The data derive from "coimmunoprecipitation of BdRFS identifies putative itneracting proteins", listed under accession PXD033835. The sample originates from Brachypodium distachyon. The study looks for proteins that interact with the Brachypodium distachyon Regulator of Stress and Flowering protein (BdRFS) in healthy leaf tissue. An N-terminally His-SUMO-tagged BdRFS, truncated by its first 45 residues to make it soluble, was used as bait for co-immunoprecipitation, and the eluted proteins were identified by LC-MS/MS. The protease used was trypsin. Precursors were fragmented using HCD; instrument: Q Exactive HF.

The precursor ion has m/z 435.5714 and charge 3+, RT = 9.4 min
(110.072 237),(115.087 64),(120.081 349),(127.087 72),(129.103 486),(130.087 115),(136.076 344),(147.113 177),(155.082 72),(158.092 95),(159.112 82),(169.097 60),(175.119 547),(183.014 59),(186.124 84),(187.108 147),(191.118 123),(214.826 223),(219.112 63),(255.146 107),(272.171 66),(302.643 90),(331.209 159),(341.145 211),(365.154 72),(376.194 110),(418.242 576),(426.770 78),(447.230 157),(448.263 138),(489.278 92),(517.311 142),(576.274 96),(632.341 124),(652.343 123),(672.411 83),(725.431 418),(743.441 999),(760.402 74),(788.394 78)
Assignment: GKYVPGADVSGVR
Conf.: 0.99
Mass error: +3.0 ppm
Protein match: U4/U6.U5 small nuclear ribonucleoprotein 27kDa protein domain-containing protein (LOC100845591, I1HLB3)
Taxon: Brachypodium distachyon
Residues the ladder does not order: G1-K2, Y3-P5, G6-A7, G11-V12
Ion assignments:
(110.072 237) "unknown",(115.087 64) "unknown",(120.081 349) "unknown",(127.087 72) "unknown",(129.103 486) "unknown",(130.087 115) "unknown",(136.076 344) "imm(Y)",(147.113 177) "unknown",(155.082 72) "unknown",(158.092 95) "y1-NH3",(159.112 82) "unknown",(169.097 60) "b2-NH3",(175.119 547) "y1",(183.014 59) "unknown",(186.124 84) "b2",(187.108 147) "unknown",(191.118 123) "unknown",(214.826 223) "unknown",(219.112 63) "unknown",(255.146 107) "unknown",(272.171 66) "unknown",(302.643 90) "unknown",(331.209 159) "y3",(341.145 211) "internal-PGAD",(365.154 72) "unknown",(376.194 110) "unknown",(418.242 576) "y4",(426.770 78) "unknown",(447.230 157) "unknown",(448.263 138) "unknown",(489.278 92) "unknown",(517.311 142) "y5",(576.274 96) "unknown",(632.341 124) "y6",(652.343 123) "unknown",(672.411 83) "unknown",(725.431 418) "unknown",(743.441 999) "unknown",(760.402 74) "y8",(788.394 78) "b8"